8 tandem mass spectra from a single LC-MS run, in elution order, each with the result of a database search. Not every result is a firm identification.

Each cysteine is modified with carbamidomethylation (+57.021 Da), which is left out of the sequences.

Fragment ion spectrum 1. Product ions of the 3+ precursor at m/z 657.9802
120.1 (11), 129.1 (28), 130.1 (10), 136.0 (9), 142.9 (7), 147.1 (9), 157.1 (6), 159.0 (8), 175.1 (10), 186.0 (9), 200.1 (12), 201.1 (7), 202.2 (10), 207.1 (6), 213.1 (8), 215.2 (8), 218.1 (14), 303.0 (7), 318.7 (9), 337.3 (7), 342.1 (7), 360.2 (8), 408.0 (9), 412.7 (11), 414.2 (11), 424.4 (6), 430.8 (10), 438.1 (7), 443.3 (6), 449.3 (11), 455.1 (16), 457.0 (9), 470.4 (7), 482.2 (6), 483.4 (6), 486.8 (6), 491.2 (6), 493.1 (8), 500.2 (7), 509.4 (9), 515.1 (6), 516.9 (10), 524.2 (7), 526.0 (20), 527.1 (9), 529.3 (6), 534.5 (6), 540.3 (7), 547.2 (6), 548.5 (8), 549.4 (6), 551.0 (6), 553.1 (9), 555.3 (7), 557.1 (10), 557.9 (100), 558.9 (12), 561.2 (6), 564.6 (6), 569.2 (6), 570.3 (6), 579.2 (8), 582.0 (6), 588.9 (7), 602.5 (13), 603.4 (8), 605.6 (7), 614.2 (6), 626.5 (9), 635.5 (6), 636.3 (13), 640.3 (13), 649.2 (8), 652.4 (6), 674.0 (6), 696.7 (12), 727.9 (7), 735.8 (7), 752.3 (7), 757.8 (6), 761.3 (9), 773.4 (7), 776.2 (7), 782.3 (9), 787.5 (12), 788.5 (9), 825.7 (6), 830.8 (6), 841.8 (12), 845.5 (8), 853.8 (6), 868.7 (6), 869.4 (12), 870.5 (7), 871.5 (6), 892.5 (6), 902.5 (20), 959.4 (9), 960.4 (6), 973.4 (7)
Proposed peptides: no peptide assigned

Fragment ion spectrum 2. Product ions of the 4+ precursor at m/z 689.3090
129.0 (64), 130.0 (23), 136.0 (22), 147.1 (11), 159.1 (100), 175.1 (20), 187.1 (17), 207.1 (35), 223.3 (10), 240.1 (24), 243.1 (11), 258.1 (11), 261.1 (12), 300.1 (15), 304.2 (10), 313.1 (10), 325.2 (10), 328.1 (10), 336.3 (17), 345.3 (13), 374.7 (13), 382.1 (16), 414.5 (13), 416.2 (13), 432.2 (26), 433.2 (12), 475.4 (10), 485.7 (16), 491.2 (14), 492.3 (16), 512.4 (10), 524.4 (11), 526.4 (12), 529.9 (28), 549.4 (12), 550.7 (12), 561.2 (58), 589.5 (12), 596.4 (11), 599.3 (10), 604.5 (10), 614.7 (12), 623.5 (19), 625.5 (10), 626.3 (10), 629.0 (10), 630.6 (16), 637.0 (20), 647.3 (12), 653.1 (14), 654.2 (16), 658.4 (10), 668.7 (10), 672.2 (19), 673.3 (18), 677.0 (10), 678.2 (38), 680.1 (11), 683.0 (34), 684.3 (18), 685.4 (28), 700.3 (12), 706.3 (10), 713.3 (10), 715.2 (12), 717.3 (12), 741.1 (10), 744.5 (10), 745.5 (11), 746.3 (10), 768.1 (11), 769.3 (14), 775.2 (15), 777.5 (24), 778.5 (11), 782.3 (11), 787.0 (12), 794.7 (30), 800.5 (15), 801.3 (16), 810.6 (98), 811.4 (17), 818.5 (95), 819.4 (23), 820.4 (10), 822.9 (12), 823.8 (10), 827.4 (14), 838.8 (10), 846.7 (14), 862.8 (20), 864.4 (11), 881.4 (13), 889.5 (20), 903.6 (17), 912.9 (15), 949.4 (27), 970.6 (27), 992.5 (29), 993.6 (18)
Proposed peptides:
  SYKIGEVHEGTATMDWMEQEQER	0.99
Theoretical neutral mass: 2753.2061 Da
Peaks accounted for:
  159.1 immonium W
  810.6 b15(2+)
  818.5 y6
  561.2 y4
  678.2 b6 or b13-H2O(2+)
  949.4 y7
  432.2 y3
  777.5 b7 or y12(2+)
  819.4 y6 isotope
  136.0 immonium Y
  637.0 b12(2+)
  175.1 y1
  903.6 b16(2+)
  492.3 b4
  549.4 b5
  304.2 y2

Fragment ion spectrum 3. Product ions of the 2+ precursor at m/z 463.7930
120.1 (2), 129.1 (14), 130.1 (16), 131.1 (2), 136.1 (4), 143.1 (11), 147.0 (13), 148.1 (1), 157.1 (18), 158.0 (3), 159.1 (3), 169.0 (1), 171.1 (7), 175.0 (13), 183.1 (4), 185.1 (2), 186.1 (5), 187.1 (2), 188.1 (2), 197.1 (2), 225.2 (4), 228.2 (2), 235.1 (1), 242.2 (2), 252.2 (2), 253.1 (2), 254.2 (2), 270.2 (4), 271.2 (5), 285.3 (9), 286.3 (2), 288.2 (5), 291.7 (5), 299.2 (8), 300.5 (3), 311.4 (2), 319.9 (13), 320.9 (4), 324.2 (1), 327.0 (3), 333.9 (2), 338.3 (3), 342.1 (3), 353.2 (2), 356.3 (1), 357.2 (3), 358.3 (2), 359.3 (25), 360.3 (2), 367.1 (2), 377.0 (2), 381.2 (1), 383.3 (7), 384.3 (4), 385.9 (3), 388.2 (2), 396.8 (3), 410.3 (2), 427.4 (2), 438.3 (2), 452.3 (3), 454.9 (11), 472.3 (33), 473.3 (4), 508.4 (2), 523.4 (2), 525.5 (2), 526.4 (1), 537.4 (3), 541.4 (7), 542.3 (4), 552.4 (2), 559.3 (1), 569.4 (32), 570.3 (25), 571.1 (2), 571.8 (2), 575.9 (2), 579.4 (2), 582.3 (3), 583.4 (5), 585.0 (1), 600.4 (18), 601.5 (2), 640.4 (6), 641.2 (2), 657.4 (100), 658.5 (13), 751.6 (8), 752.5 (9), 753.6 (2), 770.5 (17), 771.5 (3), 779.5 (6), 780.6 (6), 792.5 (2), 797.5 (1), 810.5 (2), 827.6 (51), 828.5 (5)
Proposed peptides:
  VGLGQLALR	0.99
Theoretical neutral mass: 925.5709 Da
Source protein: Non-homologous end joining protein Ku (ku, A0ABU5LUV9)
Protein positions: 138-146
Peaks accounted for:
  657.4 y6
  827.6 y8
  472.3 y4
  359.3 y3
  157.1 b2
  600.4 y5
  770.5 y7
  129.1 a2
  175.0 y1
  658.5 y6 isotope
  454.9 p-H2O(2+)
  752.5 b8
  640.4 y6-NH3
  288.2 y2
  828.5 y8 isotope
  583.4 y5-NH3
  271.2 y2-NH3
  473.3 y4 isotope
  771.5 y7 isotope
  810.5 y8-NH3
  360.3 y3 isotope
  438.3 b5-NH3
  252.2 b3-H2O
  601.5 y5 isotope
  753.6 b8 isotope
  641.2 y6-NH3 isotope

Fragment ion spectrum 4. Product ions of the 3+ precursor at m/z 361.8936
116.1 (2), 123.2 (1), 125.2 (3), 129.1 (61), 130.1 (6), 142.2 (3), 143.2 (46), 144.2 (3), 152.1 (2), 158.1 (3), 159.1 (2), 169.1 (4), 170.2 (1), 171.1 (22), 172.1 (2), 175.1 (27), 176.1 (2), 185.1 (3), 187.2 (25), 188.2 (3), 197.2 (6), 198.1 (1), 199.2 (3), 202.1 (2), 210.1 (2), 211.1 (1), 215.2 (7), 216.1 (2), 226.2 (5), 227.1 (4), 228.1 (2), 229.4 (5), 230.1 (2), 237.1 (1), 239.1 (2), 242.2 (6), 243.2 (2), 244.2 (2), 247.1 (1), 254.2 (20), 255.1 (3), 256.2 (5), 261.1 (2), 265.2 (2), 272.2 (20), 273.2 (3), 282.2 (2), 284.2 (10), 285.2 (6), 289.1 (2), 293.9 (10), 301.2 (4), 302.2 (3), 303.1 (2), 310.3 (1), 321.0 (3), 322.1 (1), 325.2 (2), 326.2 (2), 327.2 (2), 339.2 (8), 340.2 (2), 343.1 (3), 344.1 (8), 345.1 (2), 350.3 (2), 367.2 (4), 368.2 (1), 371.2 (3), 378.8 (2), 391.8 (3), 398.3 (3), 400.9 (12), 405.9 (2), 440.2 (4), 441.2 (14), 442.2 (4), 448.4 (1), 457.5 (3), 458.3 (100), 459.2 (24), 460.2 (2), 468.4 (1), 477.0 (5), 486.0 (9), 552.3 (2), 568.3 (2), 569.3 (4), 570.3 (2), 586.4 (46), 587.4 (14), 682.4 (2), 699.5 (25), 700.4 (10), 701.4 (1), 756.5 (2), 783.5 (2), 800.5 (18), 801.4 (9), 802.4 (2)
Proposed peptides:
  LGLTLKPWR	0.95
Theoretical neutral mass: 1082.6600 Da
Source protein: TonB-dependent receptor (N4G62_03855, A0ABU5LMK7)
Protein positions: 624-632
Peaks accounted for:
  458.3 y3
  143.2 a2
  586.4 y4
  175.1 y1
  699.5 y5
  459.2 y3 isotope
  171.1 b2
  800.5 y6
  587.4 y4 isotope
  441.2 y3-NH3
  400.9 y6(2+)
  700.4 y5 isotope
  284.2 b3
  293.9 y4(2+)
  801.4 y6 isotope
  486.0 y8(2+)
  440.2 y3-H2O
  442.2 y3-NH3 isotope
  158.1 y1-NH3
  350.3 y5(2+)

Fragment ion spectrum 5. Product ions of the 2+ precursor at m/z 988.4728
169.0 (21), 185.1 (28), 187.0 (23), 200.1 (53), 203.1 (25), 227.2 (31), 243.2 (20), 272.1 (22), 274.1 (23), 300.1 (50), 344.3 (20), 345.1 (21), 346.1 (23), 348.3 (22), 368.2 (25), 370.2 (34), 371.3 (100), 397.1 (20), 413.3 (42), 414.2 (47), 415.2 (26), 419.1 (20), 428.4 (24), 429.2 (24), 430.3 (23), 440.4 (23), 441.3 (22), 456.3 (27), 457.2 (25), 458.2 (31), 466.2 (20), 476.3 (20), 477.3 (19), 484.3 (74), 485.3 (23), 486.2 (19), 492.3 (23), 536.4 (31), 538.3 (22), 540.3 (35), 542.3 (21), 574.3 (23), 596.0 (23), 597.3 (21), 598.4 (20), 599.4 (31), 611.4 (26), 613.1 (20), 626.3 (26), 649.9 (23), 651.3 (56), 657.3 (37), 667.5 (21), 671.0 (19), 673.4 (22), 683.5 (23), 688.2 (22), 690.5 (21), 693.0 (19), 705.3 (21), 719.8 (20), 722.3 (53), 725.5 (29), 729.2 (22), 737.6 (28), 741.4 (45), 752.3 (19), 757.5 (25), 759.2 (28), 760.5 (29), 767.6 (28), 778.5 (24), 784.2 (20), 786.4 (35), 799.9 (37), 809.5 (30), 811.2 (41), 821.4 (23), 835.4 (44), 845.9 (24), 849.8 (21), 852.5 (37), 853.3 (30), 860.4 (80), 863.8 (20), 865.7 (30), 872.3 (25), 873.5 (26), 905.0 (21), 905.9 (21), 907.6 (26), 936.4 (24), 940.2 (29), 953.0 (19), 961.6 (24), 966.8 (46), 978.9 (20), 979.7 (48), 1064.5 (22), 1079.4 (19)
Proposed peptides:
  AIADLIEGEGATLAGGCDSR	0.98
Theoretical neutral mass: 1974.9317 Da
Source protein: 4-hydroxy-tetrahydrodipicolinate reductase (dapB, A0A7Y7QWF8)
Protein positions: 16-35
Peaks accounted for:
  371.3 b4
  484.3 b5
  651.3 y6
  722.3 y7
  979.7 p-H2O(2+)
  835.4 y8
  185.1 b2
  456.3 a5
  936.4 y9
  485.3 b5 isotope
  1064.5 y11
  690.5 y14(2+)
  466.2 b5-H2O
  953.0 y19(2+)

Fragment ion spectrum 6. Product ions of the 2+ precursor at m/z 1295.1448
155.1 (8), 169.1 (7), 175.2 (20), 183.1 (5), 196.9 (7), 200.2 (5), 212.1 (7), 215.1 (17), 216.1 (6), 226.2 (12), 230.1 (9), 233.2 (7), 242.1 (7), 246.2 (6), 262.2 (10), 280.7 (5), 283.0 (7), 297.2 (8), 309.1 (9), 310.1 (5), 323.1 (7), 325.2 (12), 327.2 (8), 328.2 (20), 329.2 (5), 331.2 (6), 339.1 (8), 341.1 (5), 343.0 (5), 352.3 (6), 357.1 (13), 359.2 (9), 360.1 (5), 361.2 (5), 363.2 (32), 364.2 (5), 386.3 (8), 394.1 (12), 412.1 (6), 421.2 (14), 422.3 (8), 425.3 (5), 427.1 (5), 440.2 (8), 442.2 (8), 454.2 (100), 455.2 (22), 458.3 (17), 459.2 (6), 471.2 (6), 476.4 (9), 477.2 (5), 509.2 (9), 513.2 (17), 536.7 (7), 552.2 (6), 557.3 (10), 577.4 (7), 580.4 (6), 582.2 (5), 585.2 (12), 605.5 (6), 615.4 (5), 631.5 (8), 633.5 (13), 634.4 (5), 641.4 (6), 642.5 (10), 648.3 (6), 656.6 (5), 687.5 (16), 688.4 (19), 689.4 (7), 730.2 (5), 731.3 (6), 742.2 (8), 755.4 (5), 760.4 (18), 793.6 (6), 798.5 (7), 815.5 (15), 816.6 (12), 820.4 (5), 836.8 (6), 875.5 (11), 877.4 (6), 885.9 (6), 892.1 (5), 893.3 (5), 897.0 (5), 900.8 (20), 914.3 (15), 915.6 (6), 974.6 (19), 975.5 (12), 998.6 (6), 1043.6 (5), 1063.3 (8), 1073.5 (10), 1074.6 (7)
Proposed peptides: no reliable match

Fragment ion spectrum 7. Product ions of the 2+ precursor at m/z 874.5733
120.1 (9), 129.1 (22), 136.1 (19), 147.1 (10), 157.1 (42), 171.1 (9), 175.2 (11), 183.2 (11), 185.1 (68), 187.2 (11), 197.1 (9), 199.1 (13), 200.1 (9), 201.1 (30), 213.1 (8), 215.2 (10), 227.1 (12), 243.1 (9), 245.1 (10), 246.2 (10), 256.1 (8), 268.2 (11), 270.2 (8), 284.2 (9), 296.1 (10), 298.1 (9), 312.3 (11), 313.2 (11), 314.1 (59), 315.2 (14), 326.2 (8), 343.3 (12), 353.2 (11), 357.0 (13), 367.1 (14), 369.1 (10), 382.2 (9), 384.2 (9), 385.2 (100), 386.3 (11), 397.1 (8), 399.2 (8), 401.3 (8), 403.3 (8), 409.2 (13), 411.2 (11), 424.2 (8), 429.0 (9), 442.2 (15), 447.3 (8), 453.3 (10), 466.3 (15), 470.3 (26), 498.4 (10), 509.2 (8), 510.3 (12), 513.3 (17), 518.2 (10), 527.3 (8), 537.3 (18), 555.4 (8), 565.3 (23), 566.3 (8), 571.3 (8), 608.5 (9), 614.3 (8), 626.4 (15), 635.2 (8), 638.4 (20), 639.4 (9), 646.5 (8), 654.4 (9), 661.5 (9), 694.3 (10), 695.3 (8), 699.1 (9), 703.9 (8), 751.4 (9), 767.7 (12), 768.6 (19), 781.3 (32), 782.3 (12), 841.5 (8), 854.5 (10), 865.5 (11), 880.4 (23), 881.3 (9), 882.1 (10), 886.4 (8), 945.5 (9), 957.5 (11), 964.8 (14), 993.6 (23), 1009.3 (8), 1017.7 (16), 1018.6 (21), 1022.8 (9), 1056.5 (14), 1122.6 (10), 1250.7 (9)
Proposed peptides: no peptide assigned

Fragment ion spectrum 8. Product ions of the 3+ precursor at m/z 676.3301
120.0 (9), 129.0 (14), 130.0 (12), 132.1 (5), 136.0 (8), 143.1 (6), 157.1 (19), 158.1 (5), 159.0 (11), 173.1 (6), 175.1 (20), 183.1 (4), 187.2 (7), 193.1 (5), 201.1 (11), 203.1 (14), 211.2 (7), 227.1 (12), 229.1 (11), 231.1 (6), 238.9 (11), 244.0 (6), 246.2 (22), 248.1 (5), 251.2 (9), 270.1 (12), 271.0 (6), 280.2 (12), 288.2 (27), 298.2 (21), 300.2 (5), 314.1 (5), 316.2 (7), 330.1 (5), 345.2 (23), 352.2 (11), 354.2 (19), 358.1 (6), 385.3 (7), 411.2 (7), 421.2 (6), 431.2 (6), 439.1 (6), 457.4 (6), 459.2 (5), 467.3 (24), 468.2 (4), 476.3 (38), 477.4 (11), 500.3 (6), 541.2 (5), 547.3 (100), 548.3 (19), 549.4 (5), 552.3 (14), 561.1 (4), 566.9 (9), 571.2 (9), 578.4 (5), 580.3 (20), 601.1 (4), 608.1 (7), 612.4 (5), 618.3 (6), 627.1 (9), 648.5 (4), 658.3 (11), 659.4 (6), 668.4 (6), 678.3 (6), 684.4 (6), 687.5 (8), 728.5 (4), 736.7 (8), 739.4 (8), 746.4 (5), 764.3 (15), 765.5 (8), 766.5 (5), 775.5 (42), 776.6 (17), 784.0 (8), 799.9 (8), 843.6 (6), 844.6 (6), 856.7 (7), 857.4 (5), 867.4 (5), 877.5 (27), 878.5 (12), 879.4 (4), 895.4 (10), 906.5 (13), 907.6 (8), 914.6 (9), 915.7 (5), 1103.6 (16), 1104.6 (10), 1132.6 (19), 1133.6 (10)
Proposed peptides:
  EWLDTHLPEMVEAMVAR	0.99
Theoretical neutral mass: 2025.9652 Da
Source protein: DUF2497 domain-containing protein (N4G62_18235, A0ABU5LW56)
Protein positions: 162-178
Peaks accounted for:
  547.3 y5
  775.5 y7
  476.3 y4
  288.2 a2
  877.5 b7-H2O
  345.2 y3
  246.2 y2
  298.2 b2-H2O
  175.1 y1
  548.3 y5 isotope
  1132.6 y10
  1103.6 b9-H2O
  764.3 b6-H2O
  552.3 b9-H2O(2+)
  906.5 y8
  878.5 b7-H2O isotope
  229.1 y2-NH3
  159.0 immonium W
  477.4 y4 isotope
  658.3 y6-H2O
  895.4 b7
  1133.6 y10 isotope
  1104.6 b9-H2O isotope
  566.9 y10(2+)
  627.1 b10(2+)
  765.5 b6-H2O isotope
  907.6 y8 isotope
  799.9 y14(2+)
  316.2 b2
  411.2 b3-H2O
  856.7 y15(2+)

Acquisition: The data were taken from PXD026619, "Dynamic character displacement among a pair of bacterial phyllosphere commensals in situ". Organisms in this study: Rhizobium sp. Leaf68 and Sphingomonas sp. Leaf257. The proteins underwent trypsin digestion. The instrument in this experiment was Orbitrap Fusion; ions were fragmented by HCD. The fragment scans are low resolution (about ±0.5 m/z).